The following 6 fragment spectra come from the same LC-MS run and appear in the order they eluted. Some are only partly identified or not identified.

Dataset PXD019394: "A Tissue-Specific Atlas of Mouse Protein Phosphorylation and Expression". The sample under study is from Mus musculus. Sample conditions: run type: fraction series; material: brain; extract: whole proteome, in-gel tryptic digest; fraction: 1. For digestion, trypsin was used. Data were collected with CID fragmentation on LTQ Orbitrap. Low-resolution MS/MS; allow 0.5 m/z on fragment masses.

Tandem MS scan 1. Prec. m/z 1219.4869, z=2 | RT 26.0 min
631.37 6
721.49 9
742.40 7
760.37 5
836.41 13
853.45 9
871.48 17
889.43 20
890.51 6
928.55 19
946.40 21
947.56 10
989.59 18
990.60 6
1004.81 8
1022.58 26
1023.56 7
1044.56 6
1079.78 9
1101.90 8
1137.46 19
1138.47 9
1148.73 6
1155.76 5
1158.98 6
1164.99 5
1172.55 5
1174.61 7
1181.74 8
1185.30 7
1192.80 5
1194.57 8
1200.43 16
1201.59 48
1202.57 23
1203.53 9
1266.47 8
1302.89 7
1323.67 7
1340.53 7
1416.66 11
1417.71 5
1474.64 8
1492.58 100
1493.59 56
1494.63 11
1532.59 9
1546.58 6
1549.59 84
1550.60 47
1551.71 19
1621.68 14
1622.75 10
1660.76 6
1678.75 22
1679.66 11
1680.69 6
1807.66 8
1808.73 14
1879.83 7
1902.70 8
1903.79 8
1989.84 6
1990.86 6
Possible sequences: {"AETEEAEE[+57.0215]PEEDGEDNASGSASK": "outside chance, 35%", "AETEEAEEPE[+57.0215]EDGEDNASGSASK": "outside chance, 30%", "AETEEAEEPEE[+57.0215]DGEDNASGSASK": "outside chance, 5%"}
Too few site-determining ions to place the modification firmly.
Annotation (first sequence): 631.37 [b6], 721.49 [y8], 742.40 [b7-H2O], 760.37 [b7], 836.41 [y9], 946.40 [b8], 947.56 [b8 iso1], 1022.58 [y11], 1023.56 [y11 iso1], 1137.46 [y12], 1138.47 [y12 iso1], 1172.55 [b10], 1266.47 [y13], 1416.66 [b12], 1417.71 [b12 iso1], 1474.64 [y15-H2O], 1492.58 [y15], 1493.59 [y15 iso1], 1660.76 [y16-H2O], 1678.75 [y16], 1679.66 [y16 iso1], 1807.66 [y17], 1902.70 [b17], 1903.79 [b17 iso1]

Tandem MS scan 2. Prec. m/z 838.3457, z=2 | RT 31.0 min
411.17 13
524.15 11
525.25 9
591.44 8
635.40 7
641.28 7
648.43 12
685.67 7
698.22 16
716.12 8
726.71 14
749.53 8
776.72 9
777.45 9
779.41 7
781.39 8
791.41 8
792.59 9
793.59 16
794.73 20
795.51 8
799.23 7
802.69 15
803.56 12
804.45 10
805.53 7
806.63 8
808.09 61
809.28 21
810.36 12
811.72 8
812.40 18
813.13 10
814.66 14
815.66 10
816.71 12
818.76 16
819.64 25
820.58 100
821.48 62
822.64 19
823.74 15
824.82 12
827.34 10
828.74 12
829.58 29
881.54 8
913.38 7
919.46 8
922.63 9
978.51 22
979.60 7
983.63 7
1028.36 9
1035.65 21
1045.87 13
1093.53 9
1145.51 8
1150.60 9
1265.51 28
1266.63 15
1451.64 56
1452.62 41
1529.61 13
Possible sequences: {"SHWDDGTNDSD[+57.0215]LEK": "uncertain, 40%", "SHWDDGTNDSDLE[+57.0215]K": "outside chance, 25%"}
Too few site-determining ions to place the modification firmly.
Annotation (first sequence): 411.17 [b3], 635.40 [b11-H2O^2+], 641.28 [b5], 648.43 [y5], 698.22 [b6], 781.39 [b7-H2O], 799.23 [b7], 829.58 [p-H2O^2+], 913.38 [b8], 978.51 [y8], 979.60 [y8 iso1], 1028.36 [b9], 1150.60 [y10], 1265.51 [y11], 1266.63 [y11 iso1], 1451.64 [y12], 1452.62 [y12 iso1], 1529.61 [b13]

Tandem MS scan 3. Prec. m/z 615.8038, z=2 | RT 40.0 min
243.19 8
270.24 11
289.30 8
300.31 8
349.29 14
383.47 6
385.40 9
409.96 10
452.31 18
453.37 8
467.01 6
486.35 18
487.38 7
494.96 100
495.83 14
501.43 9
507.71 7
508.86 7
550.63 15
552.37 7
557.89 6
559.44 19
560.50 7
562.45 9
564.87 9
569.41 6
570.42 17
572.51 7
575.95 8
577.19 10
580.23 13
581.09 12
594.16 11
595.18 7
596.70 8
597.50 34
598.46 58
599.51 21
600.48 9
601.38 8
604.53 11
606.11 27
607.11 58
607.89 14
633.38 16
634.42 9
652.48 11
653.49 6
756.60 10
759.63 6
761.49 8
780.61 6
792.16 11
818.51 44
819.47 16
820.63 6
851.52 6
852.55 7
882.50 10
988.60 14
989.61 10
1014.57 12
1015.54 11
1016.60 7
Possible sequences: {"LEGIGQFHC[+71.0371]R": "favoured, 75%"}
Annotation: 243.19 [b2], 300.31 [b3], 349.29 [y2], 385.40 [a4], 409.96 [y6^2+], 452.31 [b5-H2O], 486.35 [y3], 487.38 [y3 iso1], 494.96 [y8^2+], 559.44 [y9^2+], 570.42 [a6], 598.46 [b6], 599.51 [b6 iso1], 607.11 [p-H2O^2+], 633.38 [y4], 634.42 [y4 iso1], 761.49 [y5], 818.51 [y6], 819.47 [y6 iso1], 882.50 [b8], 988.60 [y8], 989.61 [y8 iso1]

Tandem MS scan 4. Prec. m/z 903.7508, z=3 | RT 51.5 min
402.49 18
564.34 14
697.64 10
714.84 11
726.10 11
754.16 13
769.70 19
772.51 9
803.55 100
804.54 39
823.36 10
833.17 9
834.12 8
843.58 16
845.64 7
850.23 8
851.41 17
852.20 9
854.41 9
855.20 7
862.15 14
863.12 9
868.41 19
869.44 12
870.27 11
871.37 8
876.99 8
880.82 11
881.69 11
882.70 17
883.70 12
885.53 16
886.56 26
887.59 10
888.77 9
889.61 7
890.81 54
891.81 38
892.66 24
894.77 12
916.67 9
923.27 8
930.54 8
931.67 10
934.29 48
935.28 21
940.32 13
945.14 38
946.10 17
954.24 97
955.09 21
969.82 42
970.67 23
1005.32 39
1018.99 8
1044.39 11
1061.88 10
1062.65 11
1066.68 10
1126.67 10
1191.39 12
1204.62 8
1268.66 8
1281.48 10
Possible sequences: {"EAEEELAASGGQSPTGEQIPQFQQR with a sodium ion in place of a proton (+21.982 Da); the site is not settled": "uncertain, 40%"}
Annotation: 402.49 [y6^2+], 726.10 [y12^2+], 769.70 [y13^2+], 772.51 [b7], 803.55 [y6], 804.54 [y6 iso1], 862.15 [y15^2+], 890.81 [y16^2+], 916.67 [y7], 930.54 [b9], 934.29 [y17^2+], 945.14 [b19-H2O^2+], 954.24 [b19^2+], 969.82 [y18^2+], 1005.32 [y19^2+], 1044.39 [b11 or y8], 1061.88 [y20^2+], 1066.68 [b21^2+]

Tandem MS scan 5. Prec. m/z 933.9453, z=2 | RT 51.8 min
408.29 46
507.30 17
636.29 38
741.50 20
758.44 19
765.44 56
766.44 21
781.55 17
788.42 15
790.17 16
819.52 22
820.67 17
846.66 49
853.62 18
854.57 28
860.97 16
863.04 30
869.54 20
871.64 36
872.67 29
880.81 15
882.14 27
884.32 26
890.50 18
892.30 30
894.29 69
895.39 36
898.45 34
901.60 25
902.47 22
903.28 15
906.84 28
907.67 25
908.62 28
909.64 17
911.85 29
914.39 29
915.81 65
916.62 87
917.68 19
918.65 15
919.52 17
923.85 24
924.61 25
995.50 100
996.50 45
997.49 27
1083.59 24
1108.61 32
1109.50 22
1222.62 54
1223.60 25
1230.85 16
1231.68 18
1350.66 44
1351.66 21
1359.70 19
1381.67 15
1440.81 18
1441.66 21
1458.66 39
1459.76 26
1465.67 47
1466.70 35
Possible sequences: {"SSLLDQNLTEEEVNM[+15.9949]K at M+1": "secure, 99%"}
Annotation: 408.29 [y3], 507.30 [y4], 636.29 [y5], 758.44 [b7], 765.44 [y6], 766.44 [y6 iso1], 790.17 [y13^2+], 846.66 [y14^2+], 854.57 [b8-NH3], 871.64 [b8], 894.29 [y7], 895.39 [y7 iso1], 924.61 [p-H2O^2+], 995.50 [y8], 996.50 [y8 iso1], 1083.59 [b10-H2O], 1108.61 [y9], 1109.50 [y9 iso1], 1222.62 [y10], 1223.60 [y10 iso1], 1350.66 [y11], 1351.66 [y11 iso1], 1359.70 [b12], 1440.81 [b13-H2O], 1441.66 [b13-NH3], 1458.66 [b13], 1459.76 [b13 iso1], 1465.67 [y12], 1466.70 [y12 iso1]

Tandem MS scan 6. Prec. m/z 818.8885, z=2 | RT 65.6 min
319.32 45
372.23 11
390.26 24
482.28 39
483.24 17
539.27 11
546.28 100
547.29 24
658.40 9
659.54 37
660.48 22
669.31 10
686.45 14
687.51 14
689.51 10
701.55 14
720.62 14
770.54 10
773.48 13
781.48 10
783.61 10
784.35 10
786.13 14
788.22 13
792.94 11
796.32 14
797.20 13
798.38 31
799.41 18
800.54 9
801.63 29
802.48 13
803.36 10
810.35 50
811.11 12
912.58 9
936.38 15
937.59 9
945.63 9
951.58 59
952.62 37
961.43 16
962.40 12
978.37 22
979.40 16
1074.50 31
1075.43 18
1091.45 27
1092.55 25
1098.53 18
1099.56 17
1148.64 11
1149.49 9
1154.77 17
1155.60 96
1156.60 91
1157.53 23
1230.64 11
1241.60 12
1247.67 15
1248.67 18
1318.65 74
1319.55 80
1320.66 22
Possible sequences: {"[+57.0215]-FNYGFEYLGVQDK": "uncertain, 60%"}
Annotation: 319.32 [b2], 372.23 [y3-H2O], 390.26 [y3], 482.28 [b3], 483.24 [b3 iso1], 539.27 [b4], 546.28 [y5], 547.29 [y5 iso1], 658.40 [a5], 659.54 [y6], 669.31 [b5-NH3], 686.45 [b5], 798.38 [b6-NH3], 799.41 [b6-NH3 iso1], 810.35 [p-H2O^2+], 951.58 [y8], 952.62 [y8 iso1], 961.43 [b7-NH3], 962.40 [b7-NH3 iso1], 978.37 [b7], 979.40 [b7 iso1], 1074.50 [b8-NH3], 1075.43 [b8-NH3 iso1], 1091.45 [b8], 1098.53 [y9], 1148.64 [b9], 1149.49 [b9 iso1], 1155.60 [y10], 1230.64 [b10-NH3], 1247.67 [b10], 1318.65 [y11]